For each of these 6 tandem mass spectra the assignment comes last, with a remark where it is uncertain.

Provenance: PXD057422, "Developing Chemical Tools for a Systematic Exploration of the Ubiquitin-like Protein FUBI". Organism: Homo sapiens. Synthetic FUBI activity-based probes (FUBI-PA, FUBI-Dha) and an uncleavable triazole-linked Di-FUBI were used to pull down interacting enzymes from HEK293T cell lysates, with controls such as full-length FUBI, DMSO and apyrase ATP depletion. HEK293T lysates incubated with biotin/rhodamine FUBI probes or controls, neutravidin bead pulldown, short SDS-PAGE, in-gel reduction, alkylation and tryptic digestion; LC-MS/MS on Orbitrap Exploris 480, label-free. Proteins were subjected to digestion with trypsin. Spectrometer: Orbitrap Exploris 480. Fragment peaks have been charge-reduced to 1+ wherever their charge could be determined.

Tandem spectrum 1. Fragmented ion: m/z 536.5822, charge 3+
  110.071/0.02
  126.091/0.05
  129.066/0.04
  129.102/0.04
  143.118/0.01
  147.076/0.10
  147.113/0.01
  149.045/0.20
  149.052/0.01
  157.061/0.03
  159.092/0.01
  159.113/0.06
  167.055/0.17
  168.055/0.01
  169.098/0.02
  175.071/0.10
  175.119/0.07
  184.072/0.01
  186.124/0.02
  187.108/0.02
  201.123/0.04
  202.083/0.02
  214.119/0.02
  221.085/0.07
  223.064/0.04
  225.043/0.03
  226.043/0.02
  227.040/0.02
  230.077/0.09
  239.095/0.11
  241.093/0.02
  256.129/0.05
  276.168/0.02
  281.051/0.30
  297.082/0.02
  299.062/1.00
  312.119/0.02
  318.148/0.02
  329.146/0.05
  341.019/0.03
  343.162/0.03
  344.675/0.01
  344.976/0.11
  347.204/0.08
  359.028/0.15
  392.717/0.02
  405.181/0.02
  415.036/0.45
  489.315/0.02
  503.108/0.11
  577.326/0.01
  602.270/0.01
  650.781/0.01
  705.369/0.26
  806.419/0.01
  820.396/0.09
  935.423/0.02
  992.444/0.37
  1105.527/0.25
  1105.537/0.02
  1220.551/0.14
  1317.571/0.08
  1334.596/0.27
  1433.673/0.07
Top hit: unassigned

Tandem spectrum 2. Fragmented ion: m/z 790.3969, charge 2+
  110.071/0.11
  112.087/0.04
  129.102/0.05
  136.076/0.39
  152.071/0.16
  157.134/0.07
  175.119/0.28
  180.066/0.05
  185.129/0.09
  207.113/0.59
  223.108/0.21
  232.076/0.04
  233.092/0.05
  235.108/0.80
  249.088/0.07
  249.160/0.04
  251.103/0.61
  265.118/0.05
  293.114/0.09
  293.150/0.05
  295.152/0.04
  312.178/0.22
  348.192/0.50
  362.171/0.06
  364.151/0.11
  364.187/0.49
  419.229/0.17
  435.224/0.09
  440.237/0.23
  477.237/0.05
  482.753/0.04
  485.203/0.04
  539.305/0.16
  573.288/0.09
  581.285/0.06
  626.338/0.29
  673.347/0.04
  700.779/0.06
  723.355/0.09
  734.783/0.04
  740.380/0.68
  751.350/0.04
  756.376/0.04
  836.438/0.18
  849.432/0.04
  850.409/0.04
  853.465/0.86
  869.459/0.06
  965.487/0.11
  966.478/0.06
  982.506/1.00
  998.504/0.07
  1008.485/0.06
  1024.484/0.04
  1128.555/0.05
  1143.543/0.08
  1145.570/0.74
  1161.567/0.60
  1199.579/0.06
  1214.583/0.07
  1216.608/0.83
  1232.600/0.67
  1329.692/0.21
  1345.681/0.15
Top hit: none found

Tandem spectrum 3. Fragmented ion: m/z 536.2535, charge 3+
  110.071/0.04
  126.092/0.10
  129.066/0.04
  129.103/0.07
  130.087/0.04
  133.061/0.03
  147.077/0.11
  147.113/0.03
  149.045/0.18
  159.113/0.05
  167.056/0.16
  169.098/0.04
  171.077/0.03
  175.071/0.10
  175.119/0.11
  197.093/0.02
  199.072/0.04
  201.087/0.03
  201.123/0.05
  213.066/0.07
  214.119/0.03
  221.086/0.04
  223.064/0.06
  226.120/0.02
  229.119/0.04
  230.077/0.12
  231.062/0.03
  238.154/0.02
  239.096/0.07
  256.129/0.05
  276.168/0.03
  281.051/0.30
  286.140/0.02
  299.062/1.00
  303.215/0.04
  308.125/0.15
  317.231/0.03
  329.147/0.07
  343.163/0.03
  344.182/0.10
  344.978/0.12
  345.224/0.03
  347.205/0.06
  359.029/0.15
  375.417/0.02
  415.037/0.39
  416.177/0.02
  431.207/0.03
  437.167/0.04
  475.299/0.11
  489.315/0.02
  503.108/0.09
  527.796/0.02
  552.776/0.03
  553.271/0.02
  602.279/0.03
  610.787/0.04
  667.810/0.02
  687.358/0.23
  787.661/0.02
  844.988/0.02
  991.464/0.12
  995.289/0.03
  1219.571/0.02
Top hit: no peptide assigned

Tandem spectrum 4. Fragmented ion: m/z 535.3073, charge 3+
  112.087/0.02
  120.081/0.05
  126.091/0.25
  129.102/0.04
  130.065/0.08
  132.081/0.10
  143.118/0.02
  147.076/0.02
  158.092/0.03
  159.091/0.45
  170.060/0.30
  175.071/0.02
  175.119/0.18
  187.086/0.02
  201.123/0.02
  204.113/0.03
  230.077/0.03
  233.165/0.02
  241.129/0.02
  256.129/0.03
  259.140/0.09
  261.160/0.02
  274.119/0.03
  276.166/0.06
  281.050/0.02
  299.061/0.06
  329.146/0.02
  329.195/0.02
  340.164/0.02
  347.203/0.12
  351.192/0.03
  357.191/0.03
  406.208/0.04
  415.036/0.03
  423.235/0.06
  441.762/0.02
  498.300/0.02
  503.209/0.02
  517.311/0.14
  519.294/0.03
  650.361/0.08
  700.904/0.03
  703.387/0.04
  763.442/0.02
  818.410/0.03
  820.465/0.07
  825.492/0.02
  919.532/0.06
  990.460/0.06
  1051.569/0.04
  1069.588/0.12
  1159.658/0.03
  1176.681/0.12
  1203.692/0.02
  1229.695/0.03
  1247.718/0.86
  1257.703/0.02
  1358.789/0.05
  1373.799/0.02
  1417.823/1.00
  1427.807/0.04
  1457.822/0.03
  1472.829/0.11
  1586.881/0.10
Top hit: LIRGWDDLFNKVK (0.30)
Fragment matches: Imm-W = 159.091, y12-H2O = 1472.829, Imm-F = 120.081, y1-H2O = 129.102, Imm-R-NH3 = 112.087

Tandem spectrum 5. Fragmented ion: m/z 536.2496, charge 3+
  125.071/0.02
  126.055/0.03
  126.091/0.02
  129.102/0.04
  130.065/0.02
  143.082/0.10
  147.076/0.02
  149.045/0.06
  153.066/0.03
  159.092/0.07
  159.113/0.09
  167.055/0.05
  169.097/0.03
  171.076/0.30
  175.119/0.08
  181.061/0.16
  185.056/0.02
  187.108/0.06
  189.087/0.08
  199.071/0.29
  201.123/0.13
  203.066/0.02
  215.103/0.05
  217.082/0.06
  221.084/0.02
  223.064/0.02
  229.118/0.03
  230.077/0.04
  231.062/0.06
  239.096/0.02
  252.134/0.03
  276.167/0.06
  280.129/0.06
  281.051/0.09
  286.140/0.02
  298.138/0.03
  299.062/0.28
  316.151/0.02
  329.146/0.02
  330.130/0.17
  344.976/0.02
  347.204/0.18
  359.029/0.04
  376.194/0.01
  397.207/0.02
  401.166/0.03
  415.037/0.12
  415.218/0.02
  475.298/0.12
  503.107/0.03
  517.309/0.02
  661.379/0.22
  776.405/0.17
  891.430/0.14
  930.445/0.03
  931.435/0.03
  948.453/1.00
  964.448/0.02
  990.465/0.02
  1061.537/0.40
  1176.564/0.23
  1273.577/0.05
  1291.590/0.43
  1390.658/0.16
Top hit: none found

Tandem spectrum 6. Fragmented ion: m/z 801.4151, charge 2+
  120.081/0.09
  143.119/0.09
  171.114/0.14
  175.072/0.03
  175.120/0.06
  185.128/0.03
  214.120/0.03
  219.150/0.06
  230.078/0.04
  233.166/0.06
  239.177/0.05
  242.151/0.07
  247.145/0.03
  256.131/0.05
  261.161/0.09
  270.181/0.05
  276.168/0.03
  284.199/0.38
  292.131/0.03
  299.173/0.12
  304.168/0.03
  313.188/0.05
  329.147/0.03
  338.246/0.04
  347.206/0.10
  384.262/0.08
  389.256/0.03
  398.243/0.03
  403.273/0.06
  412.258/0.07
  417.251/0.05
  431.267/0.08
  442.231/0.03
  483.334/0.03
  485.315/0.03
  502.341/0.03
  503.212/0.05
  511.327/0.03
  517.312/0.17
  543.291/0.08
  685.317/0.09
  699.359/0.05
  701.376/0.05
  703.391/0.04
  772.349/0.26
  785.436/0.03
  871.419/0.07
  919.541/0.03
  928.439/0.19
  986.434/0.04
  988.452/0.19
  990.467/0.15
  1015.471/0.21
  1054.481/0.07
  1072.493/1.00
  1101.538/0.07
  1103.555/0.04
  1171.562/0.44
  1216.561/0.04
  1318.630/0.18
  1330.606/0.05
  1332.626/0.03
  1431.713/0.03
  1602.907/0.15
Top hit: not identified